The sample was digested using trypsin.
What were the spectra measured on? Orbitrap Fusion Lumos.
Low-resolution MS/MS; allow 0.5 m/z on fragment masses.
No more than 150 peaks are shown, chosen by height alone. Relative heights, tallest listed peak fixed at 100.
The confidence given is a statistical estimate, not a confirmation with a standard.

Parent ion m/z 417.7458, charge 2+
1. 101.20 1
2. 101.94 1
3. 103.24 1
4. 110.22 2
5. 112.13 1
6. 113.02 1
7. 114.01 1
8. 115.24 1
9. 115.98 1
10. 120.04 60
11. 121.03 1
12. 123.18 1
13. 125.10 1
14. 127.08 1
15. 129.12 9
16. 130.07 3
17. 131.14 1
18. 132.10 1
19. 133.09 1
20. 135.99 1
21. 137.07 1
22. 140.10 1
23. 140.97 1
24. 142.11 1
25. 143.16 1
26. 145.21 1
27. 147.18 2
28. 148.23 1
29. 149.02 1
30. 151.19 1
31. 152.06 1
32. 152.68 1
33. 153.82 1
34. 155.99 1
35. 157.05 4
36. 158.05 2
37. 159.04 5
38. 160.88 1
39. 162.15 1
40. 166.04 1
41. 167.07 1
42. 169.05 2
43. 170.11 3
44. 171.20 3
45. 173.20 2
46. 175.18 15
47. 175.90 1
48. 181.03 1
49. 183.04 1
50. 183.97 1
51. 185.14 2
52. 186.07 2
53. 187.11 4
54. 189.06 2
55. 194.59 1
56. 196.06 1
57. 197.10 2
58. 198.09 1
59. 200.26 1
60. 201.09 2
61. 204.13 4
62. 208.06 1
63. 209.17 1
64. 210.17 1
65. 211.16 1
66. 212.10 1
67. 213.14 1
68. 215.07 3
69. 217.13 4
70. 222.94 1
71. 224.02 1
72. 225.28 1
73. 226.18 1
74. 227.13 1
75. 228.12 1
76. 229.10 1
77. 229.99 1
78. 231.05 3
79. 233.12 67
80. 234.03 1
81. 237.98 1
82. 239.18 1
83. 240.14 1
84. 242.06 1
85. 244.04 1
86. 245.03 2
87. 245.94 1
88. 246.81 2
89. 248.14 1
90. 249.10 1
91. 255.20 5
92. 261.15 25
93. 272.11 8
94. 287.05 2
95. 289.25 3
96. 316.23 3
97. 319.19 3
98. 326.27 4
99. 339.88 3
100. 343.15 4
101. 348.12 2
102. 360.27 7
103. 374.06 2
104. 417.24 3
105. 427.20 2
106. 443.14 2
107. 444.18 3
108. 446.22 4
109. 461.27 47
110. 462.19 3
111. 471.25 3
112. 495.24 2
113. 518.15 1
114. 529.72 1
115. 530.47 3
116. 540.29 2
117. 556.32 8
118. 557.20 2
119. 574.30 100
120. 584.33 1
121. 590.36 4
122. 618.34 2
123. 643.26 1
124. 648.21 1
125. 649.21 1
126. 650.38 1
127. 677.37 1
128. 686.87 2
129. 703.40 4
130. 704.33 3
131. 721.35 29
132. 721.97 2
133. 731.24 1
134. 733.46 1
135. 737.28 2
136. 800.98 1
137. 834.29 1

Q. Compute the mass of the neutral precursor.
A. That works out to 833.477 Da: (m/z − 1.00728) × 2.

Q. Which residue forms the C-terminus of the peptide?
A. Arginine (R)

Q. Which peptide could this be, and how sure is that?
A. LFLTANR, probability 99%

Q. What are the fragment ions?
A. imm(F) 120.04, y1-H2O+ 157.05, y1+ 175.18, a2+ 233.12, b2+ 261.15, y2-NH3+ 272.11, y2+ 289.25, y3-NH3+ 343.15, y3+ 360.27, y4-NH3+ 444.18, y4+ 461.27, y4+ iso1 462.19, y5-H2O+ 556.32, y5-H2O+ iso1 557.20, y5+ 574.30, y6-H2O+ 703.40, y6+ 721.35

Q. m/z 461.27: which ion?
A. Ion y4+ is the peak at m/z 461.27: the last 4 residues (TANR), charge 1+.

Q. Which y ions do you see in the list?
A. y1, y2, y3, y4, y5 and y6.

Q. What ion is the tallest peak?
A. Ion: y5+. m/z: 574.30. Corresponds to the last 5 residues (LTANR), charge 1+.